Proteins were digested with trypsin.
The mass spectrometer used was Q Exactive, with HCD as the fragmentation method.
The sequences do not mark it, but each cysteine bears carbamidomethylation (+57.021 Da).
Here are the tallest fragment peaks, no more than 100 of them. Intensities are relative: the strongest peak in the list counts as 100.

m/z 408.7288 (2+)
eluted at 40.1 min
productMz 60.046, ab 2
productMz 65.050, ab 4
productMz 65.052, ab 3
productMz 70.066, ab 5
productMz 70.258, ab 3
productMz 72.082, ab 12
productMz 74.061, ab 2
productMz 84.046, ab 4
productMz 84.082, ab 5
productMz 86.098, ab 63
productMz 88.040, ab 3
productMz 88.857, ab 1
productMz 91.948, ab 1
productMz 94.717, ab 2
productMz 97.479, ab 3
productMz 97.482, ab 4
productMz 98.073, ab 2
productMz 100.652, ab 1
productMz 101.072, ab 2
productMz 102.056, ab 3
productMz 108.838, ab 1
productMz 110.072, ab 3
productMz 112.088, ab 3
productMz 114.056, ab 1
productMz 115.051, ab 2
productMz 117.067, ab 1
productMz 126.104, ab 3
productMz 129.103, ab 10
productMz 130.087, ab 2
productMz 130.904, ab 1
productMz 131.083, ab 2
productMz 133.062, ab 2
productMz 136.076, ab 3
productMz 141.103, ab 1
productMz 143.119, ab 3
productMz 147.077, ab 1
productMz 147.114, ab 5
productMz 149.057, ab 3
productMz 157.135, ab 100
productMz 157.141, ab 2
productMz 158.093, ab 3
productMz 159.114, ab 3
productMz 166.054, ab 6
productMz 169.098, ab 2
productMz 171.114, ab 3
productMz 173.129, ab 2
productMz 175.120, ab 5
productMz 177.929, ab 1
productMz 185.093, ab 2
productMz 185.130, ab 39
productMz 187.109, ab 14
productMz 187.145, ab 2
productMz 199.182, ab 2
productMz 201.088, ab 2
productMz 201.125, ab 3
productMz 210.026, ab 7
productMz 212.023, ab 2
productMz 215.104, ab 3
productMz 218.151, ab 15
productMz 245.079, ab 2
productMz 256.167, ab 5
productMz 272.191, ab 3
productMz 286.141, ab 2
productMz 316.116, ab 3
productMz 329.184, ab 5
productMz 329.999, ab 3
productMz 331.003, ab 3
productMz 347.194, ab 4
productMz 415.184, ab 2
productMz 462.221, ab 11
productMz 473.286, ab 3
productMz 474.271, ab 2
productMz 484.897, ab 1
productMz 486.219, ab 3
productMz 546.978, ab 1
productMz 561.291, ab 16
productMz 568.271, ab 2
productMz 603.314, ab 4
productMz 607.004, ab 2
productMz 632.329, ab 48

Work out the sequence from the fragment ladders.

The neutral mass of the precursor (m/z 408.7288, 2+) is 815.443 Da.

Series: y; read from: C-terminus; start: water plus a proton (19.018):
y1 147.114: +128.096 = K
y2 218.151: +71.037 = A
y3 347.194: +129.043 = E
y4 462.221: +115.027 = D
y5 561.291: +99.070 = V
y6 632.329: +71.038 = A
Beyond the last y ion, up to the whole peptide (MH+): 184.12 = a gap that fits A + L/I (order open)

We read the b series from the N-terminus, starting from a proton (1.007):
b2 185.130: +184.123 = a gap that fits A + L/I (order open)
b3 256.167: +71.037 = A

Combined: [184.123 Da]AVDEAK. These steps give only the mass of each gap.

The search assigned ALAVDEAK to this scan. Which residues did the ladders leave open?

184.123 Da is AL, whose residues add up to 184.121.
Whole peptide: calculated 815.439 Da, measured 815.443.

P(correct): 99%
Annotated peaks: {"157.135": "a2", "86.098": "immonium L/I", "632.329": "y6", "185.130": "b2", "561.291": "y5", "218.151": "y2", "187.109": "internal-VD-CO", "72.082": "immonium V", "462.221": "y4", "129.103": "y1-H2O", "256.167": "b3", "84.082": "immonium K-NH3", "147.114": "y1", "329.184": "y3-H2O", "84.046": "immonium E-H2O", "347.194": "y3", "143.119": "internal-AV-CO", "88.040": "immonium D", "102.056": "immonium E", "215.104": "internal-VD", "171.114": "internal-AV", "316.116": "internal-DEA", "201.125": "y2-NH3", "286.141": "internal-AVD", "201.088": "internal-EA", "130.087": "y1-NH3", "245.079": "internal-DE", "415.184": "internal-AVDE"}